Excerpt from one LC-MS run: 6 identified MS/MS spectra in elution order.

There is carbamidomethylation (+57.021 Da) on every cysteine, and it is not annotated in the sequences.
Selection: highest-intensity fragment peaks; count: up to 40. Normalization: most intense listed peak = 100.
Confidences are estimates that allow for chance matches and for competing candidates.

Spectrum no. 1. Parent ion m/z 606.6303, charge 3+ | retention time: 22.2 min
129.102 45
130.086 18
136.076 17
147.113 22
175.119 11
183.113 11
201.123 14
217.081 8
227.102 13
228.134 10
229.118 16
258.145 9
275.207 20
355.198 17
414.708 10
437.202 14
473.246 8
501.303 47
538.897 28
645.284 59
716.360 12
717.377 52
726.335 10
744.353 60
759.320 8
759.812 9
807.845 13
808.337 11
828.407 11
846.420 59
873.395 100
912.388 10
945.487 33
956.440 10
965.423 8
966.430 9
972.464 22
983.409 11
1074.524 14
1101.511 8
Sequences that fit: {"TREEEVEVESEPEKK": 0.99}
Formula: C75H124N20O32 | Error: +0.0 ppm | Matched intensity: 81% | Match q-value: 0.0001 | Residues the ladder does not order: T1-E5, S10-E11, P12-E13
Ions assigned: {"y1-H2O+": 129.102, "y1-NH3+": 130.086, "y1+": 147.113, "internal EV-CO": 201.123, "internal ES": 217.081, "internal EP": 227.102, "internal EV": 229.118, "internal EK": 258.145, "y2+": 275.207, "internal PEK": 355.198, "y7-H2O++": 414.708, "b7++": 437.202, "y8++": 473.246, "y4+": 501.303, "b5+": 645.284, "a6+": 716.360, "y6+": 717.377, "b6-H2O+": 726.335, "b6+": 744.353, "y7-H2O+": 828.407, "y7+": 846.420, "b7+": 873.395, "y8+": 945.487, "b8+": 972.464, "y9+": 1074.524, "b9+": 1101.511}

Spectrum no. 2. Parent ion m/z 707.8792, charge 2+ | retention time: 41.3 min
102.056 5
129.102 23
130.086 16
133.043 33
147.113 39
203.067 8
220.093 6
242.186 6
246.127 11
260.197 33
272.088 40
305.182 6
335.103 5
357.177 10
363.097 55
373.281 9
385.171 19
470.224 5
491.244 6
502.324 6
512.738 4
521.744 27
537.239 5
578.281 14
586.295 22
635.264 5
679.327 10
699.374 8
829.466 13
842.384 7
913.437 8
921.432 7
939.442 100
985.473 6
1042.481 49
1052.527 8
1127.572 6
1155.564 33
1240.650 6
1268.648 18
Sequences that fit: {"ISNRDPTEEILK": 0.90}
Formula: C60H103N17O22 | Error: -1.8 ppm | Matched intensity: 48% | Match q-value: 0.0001 | Residues the ladder does not order: I1-D5, P6-E8
Ions assigned: {"E immonium": 102.056, "y1-H2O+": 129.102, "y1-NH3+": 130.086, "y1+": 147.113, "y2-H2O+": 242.186, "y2+": 260.197, "y3+": 373.281, "y4+": 502.324, "b9-H2O++": 512.738, "b9++": 521.744, "b10++": 578.281, "b5+": 586.295, "y7+": 829.466, "b8+": 913.437, "b9+": 1042.481, "a10+": 1127.572, "b10+": 1155.564, "a11+": 1240.650, "b11+": 1268.648}

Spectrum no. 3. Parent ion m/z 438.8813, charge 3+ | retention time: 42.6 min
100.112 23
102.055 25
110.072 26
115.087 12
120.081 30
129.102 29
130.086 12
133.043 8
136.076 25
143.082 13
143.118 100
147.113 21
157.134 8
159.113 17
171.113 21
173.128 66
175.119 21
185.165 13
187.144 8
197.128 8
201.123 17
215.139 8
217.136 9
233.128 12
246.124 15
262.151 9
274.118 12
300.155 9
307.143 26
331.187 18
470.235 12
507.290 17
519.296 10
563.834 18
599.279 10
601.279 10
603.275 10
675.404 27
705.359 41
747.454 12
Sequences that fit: {"LPYDNLEDAHK": 0.99}
Formula: C58H87N15O20 | Error: -2.4 ppm | Matched intensity: 23% | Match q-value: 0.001 | Residues the ladder does not order: P2-N5, D8-H10
Ions assigned: {"E immonium": 102.055, "H immonium": 110.072, "y1-H2O+": 129.102, "y1-NH3+": 130.086, "Y immonium": 136.076, "y1+": 147.113, "y4+": 470.235, "y5+": 599.279, "y10++": 601.279, "b5+": 603.275}

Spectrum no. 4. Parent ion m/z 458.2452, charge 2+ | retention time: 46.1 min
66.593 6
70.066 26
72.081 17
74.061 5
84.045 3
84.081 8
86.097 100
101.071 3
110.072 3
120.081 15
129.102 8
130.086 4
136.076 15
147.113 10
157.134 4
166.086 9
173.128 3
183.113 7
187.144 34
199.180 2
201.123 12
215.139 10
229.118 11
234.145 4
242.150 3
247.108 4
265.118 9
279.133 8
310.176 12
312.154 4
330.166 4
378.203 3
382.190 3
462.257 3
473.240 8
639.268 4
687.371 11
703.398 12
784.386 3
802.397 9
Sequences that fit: {"LDTLYYK": 0.99}
Formula: C44H66N8O13 | Error: +1.0 ppm | Matched intensity: 64% | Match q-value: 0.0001 | Residues the ladder does not order: none
Ions assigned: {"T immonium": 74.061, "K-NH3 immonium": 84.081, "L/I immonium": 86.097, "y1-H2O+": 129.102, "y1-NH3+": 130.086, "Y immonium": 136.076, "y1+": 147.113, "internal TL-CO": 187.144, "a2+": 201.123, "internal TL": 215.139, "b2+": 229.118, "y2+": 310.176, "b3-H2O+": 312.154, "b3+": 330.166, "internal TLY": 378.203, "y3+": 473.240, "y5+": 687.371, "y6-H2O+": 784.386, "y6+": 802.397}

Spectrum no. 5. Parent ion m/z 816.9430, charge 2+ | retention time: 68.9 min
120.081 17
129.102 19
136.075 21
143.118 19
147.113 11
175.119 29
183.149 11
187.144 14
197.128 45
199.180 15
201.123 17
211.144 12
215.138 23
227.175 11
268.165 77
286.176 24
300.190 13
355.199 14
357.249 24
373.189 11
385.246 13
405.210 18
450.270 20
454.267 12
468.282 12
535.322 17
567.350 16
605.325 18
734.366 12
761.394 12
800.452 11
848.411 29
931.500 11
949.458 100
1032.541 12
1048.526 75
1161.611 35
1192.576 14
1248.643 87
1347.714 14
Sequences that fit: {"LTAVSLVTNETVTER": 0.99}
Formula: C69H121N19O26 | Error: -1.0 ppm | Matched intensity: 72% | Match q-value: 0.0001 | Residues the ladder does not order: L1-T2, T11-V12, T13-E14
Ions assigned: {"y1+": 175.119, "a2+": 187.144, "b2-H2O+": 197.128, "internal SL": 201.123, "b2+": 215.138, "b3-H2O+": 268.165, "b3+": 286.176, "internal VSL": 300.190, "a4+": 357.249, "b4+": 385.246, "y3+": 405.210, "b5-H2O+": 454.267, "b6-H2O+": 567.350, "y5+": 605.325, "y6+": 734.366, "y7+": 848.411, "y8+": 949.458, "y9+": 1048.526, "y10+": 1161.611, "y11+": 1248.643, "y12+": 1347.714}

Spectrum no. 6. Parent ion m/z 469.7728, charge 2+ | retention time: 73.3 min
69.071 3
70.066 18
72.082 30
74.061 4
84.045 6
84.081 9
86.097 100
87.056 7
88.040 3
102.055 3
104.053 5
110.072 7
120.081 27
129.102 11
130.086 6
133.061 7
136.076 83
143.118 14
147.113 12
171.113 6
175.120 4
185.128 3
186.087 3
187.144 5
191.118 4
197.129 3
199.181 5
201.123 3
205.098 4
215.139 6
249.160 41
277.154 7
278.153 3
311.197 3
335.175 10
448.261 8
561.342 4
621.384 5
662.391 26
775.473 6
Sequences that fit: {"YLTLLGMK": 0.99}
Formula: C44H75N9O11S | Error: +0.4 ppm | Matched intensity: 72% | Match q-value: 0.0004 | Residues the ladder does not order: none
Ions assigned: {"T immonium": 74.061, "K-NH3 immonium": 84.081, "L/I immonium": 86.097, "M immonium": 104.053, "y1-H2O+": 129.102, "y1-NH3+": 130.086, "Y immonium": 136.076, "internal LG-CO": 143.118, "y1+": 147.113, "internal LG": 171.113, "internal LT-CO": 187.144, "internal LT-H2O": 197.129, "internal LT": 215.139, "a2+": 249.160, "b2+": 277.154, "y2+": 278.153, "y3+": 335.175, "y4+": 448.261, "y5+": 561.342, "y6+": 662.391, "y7+": 775.473}

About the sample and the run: The sample derives from Giardia lamblia ATCC 50803. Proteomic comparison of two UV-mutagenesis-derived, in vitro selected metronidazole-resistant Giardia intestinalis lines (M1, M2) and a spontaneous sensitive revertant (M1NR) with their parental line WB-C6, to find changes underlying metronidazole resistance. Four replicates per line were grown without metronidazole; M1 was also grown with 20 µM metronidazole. Sample details: material: trophozoite cells; medium: TYI-S-33; strain: WB-C6; genotype: parental, metronidazole sensitive. Proteolysis was carried out with trypsin. Spectra were recorded on Q Exactive Plus using HCD fragmentation.